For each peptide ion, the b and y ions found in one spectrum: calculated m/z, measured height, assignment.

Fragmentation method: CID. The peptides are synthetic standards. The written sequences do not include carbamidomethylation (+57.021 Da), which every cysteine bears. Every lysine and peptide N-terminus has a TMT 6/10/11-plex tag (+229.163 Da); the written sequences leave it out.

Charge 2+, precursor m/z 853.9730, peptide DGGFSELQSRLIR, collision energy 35
345.197 = 3 <b1> | 401.287 = 1 <y3> | 402.219 = 1 <b2> | 443.285 = 1 <y7 2+> | 606.308 = 1 <b4> | 644.420 = 1 <y5> | 653.833 = 2 <b10 2+> | 681.878 = 100 <y12 2+>
710.375 = 2 <b11 2+> | 766.917 = 9 <b12 2+> | 822.383 = 11 <b6> | 885.563 = 3 <y7> | 935.467 = 1 <b7> | 1063.526 = 2 <b8> | 1362.749 = 3 <y12> | 1532.827 = 3 <b12>

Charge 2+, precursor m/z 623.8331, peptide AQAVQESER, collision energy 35
175.119 = 1 <y1> | 301.207 = 19 <b1> | 304.162 = 49 <y2> | 324.651 = 3 <y5 2+> | 374.185 = 18 <y6 2+> | 391.194 = 57 <y3> | 429.266 = 36 <b2> | 500.303 = 52 <b3>
520.236 = 8 <y4> | 599.371 = 77 <b4> | 648.295 = 16 <y5> | 727.430 = 54 <b5> | 747.363 = 17 <y6> | 818.400 = 36 <y7> | 856.473 = 100 <b6> | 943.505 = 52 <b7>
946.459 = 48 <y8> | 1072.547 = 58 <b8>

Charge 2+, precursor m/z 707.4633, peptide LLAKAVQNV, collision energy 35
343.254 = 16 <b1> | 360.188 = 1 <y3> | 442.820 = 12 <b4 2+> | 456.338 = 13 <b2> | 478.339 = 31 <b5 2+> | 527.375 = 44 <b3> | 536.340 = 3 <y8 2+> | 591.902 = 79 <b7 2+>
648.924 = 100 <b8 2+> | 884.633 = 6 <b4> | 887.551 = 11 <y6> | 955.670 = 8 <b5> | 958.588 = 15 <y7> | 1054.739 = 14 <b6> | 1071.672 = 19 <y8> | 1182.797 = 2 <b7>

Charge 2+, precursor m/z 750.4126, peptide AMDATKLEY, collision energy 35
301.207 = 10 <b1> | 432.248 = 8 <b2> | 538.812 = 37 <b6 2+> | 547.275 = 76 <b3> | 595.354 = 44 <b7 2+> | 618.312 = 7 <b4> | 659.876 = 100 <b8 2+> | 719.360 = 26 <b5>
781.466 = 7 <y4> | 882.513 = 7 <y5> | 953.551 = 69 <y6> | 1068.578 = 11 <y7> | 1076.617 = 1 <b6> | 1199.618 = 11 <y8>

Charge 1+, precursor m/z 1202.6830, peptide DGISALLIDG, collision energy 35
345.197 = 2 <b1> | 402.219 = 3 <b2> | 515.303 = 10 <b3> | 602.335 = 13 <b4> | 673.372 = 34 <b5> | 786.456 = 70 <b6> | 899.540 = 100 <b7> | 1012.624 = 67 <b8>
1127.651 = 100 <b9>

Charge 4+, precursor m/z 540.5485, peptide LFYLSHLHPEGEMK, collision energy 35
254.162 = 6 <y2 2+> | 343.254 = 3 <b1> | 347.194 = 3 <y4 2+> | 352.850 = 1 <y7 3+> | 376.276 = 69 <y1> | 390.544 = 2 <y8 3+> | 411.715 = 3 <y5 2+> | 414.240 = 4 <b8 3+>
436.231 = 12 <y9 3+> | 446.590 = 4 <b9 3+> | 460.241 = 100 <y6 2+> | 465.241 = 15 <y10 3+> | 489.605 = 69 <b10 3+> | 490.323 = 49 <b2> | 495.784 = 23 <b6 2+> | 502.936 = 9 <y11 3+>
507.316 = 74 <y2> | 508.612 = 37 <b11 3+> | 528.771 = 18 <y7 2+> | 551.626 = 21 <b12 3+> | 552.326 = 68 <b7 2+> | 557.291 = 5 <y12 3+> | 585.313 = 16 <y8 2+> | 595.306 = 26 <b13 3+>
606.313 = 5 <y13 3+> | 620.856 = 99 <b8 2+> | 636.359 = 14 <y3> | 653.386 = 61 <b3> | 669.382 = 5 <b9 2+> | 693.380 = 62 <y4> | 697.358 = 56 <y10 2+> | 733.903 = 12 <b10 2+>
753.900 = 11 <y11 2+> | 762.414 = 12 <b11 2+> | 766.470 = 14 <b4> | 822.423 = 6 <y5> | 826.935 = 56 <b12 2+> | 835.432 = 3 <y12 2+> | 853.502 = 10 <b5> | 919.476 = 9 <y6>
990.561 = 2 <b6> | 1056.535 = 1 <y7> | 1103.645 = 12 <b7> | 1240.704 = 2 <b8>

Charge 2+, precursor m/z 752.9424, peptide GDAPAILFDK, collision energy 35
287.192 = 6 <b1> | 376.276 = 99 <y1> | 402.219 = 100 <b2> | 473.256 = 35 <b3> | 491.303 = 21 <y2> | 516.818 = 1 <y7 2+> | 570.308 = 10 <b4> | 609.850 = 1 <y9 2+>
638.371 = 34 <y3> | 641.346 = 47 <b5> | 754.430 = 5 <b6> | 864.539 = 15 <y5> | 867.514 = 28 <b7> | 935.576 = 6 <y6> | 1014.582 = 15 <b8> | 1032.629 = 65 <y7>
1103.666 = 76 <y8> | 1129.609 = 99 <b9> | 1218.693 = 4 <y9>

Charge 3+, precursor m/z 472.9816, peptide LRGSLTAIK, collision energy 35
188.642 = 2 <y1 2+> | 245.184 = 4 <y2 2+> | 250.181 = 7 <b2 2+> | 278.692 = 3 <b3 2+> | 322.208 = 10 <b4 2+> | 331.226 = 3 <y4 2+> | 343.254 = 4 <b1> | 376.276 = 100 <y1>
378.750 = 10 <b5 2+> | 387.768 = 5 <y5 2+> | 429.274 = 34 <b6 2+> | 431.284 = 1 <y6 2+> | 459.795 = 7 <y7 2+> | 464.793 = 36 <b7 2+> | 489.360 = 68 <y2> | 499.355 = 3 <b2>
521.335 = 24 <b8 2+> | 537.845 = 3 <y8 2+> | 556.377 = 3 <b3> | 560.397 = 50 <y3> | 643.409 = 5 <b4> | 661.445 = 23 <y4> | 756.493 = 5 <b5> | 774.529 = 3 <y5>
857.541 = 4 <b6> | 861.561 = 2 <y6> | 918.582 = 4 <y7> | 928.578 = 12 <b7> | 1041.662 = 7 <b8>

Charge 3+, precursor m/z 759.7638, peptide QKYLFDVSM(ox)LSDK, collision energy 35
358.229 = 7 <b1> | 376.276 = 33 <y1> | 439.779 = 10 <b3 2+> | 491.303 = 17 <y2> | 496.321 = 17 <b4 2+> | 570.294 = 13 <y8 2+> | 578.335 = 50 <y3> | 627.368 = 100 <b6 2+>
676.903 = 37 <b7 2+> | 691.419 = 27 <y4> | 715.487 = 3 <b2> | 720.419 = 40 <b8 2+> | 793.936 = 30 <b9 2+> | 838.454 = 10 <y5> | 850.478 = 43 <b10 2+> | 893.994 = 7 <b11 2+>
925.486 = 17 <y6> | 951.508 = 37 <b12 2+> | 960.531 = 17 <y12 2+> | 1024.555 = 23 <y7> | 1139.582 = 7 <y8> | 1352.798 = 3 <b7>